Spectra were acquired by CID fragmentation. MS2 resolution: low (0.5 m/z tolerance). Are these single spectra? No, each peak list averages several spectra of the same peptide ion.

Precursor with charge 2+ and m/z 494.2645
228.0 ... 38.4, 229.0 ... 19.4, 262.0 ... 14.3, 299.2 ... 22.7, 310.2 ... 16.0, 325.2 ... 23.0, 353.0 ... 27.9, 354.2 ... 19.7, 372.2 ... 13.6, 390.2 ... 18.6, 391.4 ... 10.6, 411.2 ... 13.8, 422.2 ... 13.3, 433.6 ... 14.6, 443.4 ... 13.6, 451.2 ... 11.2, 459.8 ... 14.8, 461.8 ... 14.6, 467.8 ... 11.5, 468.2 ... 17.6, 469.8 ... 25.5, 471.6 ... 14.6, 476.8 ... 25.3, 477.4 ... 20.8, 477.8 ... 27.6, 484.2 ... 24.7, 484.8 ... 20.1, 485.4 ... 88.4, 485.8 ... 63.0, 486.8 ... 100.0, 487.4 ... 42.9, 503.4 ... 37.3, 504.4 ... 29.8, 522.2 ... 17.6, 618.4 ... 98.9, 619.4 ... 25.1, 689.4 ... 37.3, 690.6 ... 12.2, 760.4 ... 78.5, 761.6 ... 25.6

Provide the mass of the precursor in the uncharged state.
The expression (m/z − 1.00728) × 2 evaluates to 986.514 Da.

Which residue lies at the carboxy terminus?
R = arginine.

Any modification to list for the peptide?
None to report.

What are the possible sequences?
  LNAADIQSR	high

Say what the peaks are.
y2+: 262.0
y3+: 390.2
y4+: 503.4
y5+: 618.4
y6+: 689.4
y7+: 760.4
b2+: 228.0
b3+: 299.2
b5-NH3+: 468.2
precursor-H2O++: 485.4
y5+ isotope: 619.4
y6+ isotope: 690.6
y7+ isotope: 761.6

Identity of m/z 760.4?
For m/z 760.4, the assignment is y7+: the last 7 residues (AADIQSR), charge 1+.

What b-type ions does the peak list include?
b2 and b3.